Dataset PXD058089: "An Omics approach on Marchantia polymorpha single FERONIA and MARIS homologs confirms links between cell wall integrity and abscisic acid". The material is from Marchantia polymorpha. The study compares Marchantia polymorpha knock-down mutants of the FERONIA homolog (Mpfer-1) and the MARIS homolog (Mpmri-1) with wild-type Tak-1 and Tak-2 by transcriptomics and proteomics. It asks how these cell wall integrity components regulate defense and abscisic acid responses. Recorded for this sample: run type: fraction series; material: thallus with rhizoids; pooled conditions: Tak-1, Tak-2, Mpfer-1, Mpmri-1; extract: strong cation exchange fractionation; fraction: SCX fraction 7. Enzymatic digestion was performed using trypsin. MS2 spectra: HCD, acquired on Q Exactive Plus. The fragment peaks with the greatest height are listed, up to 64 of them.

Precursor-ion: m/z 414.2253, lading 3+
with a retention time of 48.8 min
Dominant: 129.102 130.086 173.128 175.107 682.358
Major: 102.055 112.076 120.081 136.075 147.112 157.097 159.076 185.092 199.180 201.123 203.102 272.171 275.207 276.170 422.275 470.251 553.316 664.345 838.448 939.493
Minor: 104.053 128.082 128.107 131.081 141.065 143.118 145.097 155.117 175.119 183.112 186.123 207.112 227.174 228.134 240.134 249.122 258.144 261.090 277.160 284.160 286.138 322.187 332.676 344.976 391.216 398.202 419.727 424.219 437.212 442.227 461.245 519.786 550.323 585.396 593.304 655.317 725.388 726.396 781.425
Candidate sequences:
* TTVTGVEMFKK 99%
Formula: C55H93N13O17S
Theoretical neutral mass: 1239.6533 Da
Precursor error: +0.6 ppm
Share of listed intensity explained: 79%
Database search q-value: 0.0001
Stretches of unproven order: none
Ions assigned:
130.086	y_1-NH3
173.128	internal TV-CO
129.102	y_1-H2O
175.107	a_2
682.358	y_5
838.448	y_7
939.493	y_8
470.251	y_8++
201.123	internal TV
203.102	b_2
157.097	internal GV
120.081	immonium F
553.316	y_4
147.112	y_1
422.275	y_3
185.092	b_2-H2O
159.076	internal TG
276.170	internal FK
664.345	y_5-H2O
275.207	y_2
102.055	immonium E
332.676	y_5-H2O++
240.134	internal VTG-H2O
781.425	y_6
258.144	internal VTG
419.727	y_7++
183.112	internal TV-H2O
104.053	immonium M
141.065	internal TG-H2O
131.081	internal TG-CO
284.160	b_3-H2O
442.227	b_5-H2O
286.138	internal GVE
519.786	y_9++
391.216	y_6++
261.090	internal EM
277.160	y_4++
461.245	y_8-H2O++